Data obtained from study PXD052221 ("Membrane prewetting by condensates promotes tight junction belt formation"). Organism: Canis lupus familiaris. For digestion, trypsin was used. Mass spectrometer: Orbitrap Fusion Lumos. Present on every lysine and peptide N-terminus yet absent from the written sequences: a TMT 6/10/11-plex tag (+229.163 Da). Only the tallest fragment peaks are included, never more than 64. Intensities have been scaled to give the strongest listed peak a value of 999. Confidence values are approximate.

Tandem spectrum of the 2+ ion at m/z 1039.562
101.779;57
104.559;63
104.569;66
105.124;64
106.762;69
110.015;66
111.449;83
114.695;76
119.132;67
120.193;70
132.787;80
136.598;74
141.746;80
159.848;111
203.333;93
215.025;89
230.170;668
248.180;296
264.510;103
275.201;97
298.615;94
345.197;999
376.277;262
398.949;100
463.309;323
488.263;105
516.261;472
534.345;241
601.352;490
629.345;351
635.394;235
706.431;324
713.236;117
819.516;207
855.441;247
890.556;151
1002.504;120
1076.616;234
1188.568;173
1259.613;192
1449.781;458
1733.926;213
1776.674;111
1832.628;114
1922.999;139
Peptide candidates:
1. N(deam)GNLPEFGEAIATASK [99%]
Modified residues: deamidation on N1
Chemical formula: C86[13C]8H150N20[15N]2O30
Explained intensity: 73%
Bonds covered: 12 of 15
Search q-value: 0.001
Protein's organism: Canis lupus
Stretches of unproven order: G2-N3, P5-E6, G8-E9
Labelled peaks: b_1 at 345.20 | whole tag at 230.17 | a_4 at 601.35 | b_3 at 516.26 | y_12 at 1449.78 | b_4 at 629.35 | y_5 at 706.43 | y_2 at 463.31 | y_1 at 376.28 | b_6 at 855.44 | y_3 at 534.35 | y_4 at 635.39 | y_9 at 1076.62 | y_15 at 1733.93 | y_6 at 819.52 | b_10 at 1259.61 | b_9 at 1188.57 | y_7 at 890.56 | b_7 at 1002.50 | a_3 at 488.26